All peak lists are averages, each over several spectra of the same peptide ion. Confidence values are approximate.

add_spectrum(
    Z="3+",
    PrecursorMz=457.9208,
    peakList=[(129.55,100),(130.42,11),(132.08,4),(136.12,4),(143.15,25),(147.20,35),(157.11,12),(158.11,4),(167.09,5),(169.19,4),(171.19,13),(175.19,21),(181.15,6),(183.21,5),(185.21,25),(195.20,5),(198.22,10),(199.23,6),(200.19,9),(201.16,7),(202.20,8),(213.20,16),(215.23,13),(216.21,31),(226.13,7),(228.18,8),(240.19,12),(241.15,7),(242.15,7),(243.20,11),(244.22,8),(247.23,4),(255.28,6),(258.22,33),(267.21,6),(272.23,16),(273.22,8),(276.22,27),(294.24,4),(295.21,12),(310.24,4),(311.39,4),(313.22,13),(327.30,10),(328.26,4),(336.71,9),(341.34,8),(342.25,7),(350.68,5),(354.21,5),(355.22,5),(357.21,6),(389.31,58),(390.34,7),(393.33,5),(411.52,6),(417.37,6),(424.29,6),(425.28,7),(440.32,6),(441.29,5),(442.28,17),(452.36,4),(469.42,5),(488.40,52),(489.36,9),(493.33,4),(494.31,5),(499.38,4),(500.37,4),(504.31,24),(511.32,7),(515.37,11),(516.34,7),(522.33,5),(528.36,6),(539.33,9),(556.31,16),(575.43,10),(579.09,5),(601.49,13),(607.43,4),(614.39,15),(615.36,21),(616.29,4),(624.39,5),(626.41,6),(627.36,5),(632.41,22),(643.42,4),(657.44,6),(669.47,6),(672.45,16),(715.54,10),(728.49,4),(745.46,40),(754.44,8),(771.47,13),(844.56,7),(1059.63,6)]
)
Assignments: 147.20 = y1, 276.22 = y2, 389.31 = y3, 488.40 = y4, 601.49 = y5, 715.54 = y6, 844.56 = y7, 1059.63 = y9, 216.21 = b2, 313.22 = b3, 157.11 = b3 2+, 528.36 = b5, 657.44 = b6, 771.47 = b7, 258.22 = y2-H2O, 198.22 = b2-H2O, 295.21 = b3-H2O, 511.32 = b5-NH3, 754.44 = b7-NH3, 390.34 = y3 13C, 489.36 = y4 13C
Possible sequences:
1) SKPSQENIVLEK - 99%
PTMs: none | Monoisotopic mass: 1370.7405 Da | Matched intensity: 32% | Residues the ladder does not order: S1-K2, S4-Q5

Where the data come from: Biological source: Zea mays. The data were collected using HCD fragmentation. Fragment tolerance: 0.5 m/z.